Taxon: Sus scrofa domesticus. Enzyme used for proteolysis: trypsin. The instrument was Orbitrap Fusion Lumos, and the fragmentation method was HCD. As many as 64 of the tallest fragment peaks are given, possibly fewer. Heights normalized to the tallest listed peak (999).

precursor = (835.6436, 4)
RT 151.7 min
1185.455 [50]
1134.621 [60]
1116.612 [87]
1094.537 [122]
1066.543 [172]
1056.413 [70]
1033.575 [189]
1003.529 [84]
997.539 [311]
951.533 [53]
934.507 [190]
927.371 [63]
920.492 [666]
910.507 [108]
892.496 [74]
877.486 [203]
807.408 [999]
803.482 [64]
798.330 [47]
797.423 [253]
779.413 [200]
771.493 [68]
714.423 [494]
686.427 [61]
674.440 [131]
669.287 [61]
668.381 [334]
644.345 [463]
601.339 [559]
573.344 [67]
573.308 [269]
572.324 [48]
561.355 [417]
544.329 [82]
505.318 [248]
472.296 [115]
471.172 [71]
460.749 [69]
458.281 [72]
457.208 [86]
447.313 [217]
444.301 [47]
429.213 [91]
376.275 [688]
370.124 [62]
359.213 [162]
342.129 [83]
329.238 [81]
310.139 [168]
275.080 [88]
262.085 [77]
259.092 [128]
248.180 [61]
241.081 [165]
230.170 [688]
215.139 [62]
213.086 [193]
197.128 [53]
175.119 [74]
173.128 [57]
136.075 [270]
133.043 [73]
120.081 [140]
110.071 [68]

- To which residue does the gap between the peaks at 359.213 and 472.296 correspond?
  The gap is 113.083, which matches leucine or isoleucine (L/I), residue mass 113.084.

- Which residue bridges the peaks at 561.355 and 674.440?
  Here the gap is 113.085, a match for leucine or isoleucine (L/I) with its residue mass of 113.084.

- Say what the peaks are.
  y1 (376.275), y2 (447.313), y3 (561.355), y4 (674.440), y5 (803.482), b1 (359.213), b2 (472.296), b3 (601.339), b4 (714.423), b5 (877.486), b6 (934.507), b7 (1094.537), y3-NH3 (544.329), a2 (444.301), a3 (573.344), a4 (686.427), a7 (1066.543), int(PPD) (310.139), int(PDE) (342.129), int(PPDF) (457.208), int(PDEE) (471.172), int(PPDFPD) (669.287), imm F (120.081), imm C(cam) (133.043), imm Y (136.075), whole tag (230.170)

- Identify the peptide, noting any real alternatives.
  [TMT6plex]-EIELYGC[Carbamidomethyl]PPDFPDEEEEEEEINAK[TMT6plex]
Confidence: 0.99
Apparently also in the isolation window: [TMT6plex]-VEDAYILTC[Carbamidomethyl]NVSLEYEK[TMT6plex] (3+), giving b2 (458.281), y2 (505.318), b3 (573.308), b4 (644.345), y3 (668.381), y4 (797.423), b5 (807.408), y5 (910.507), b6 (920.492), y6 (997.539), b7 (1033.575), b8 (1134.621)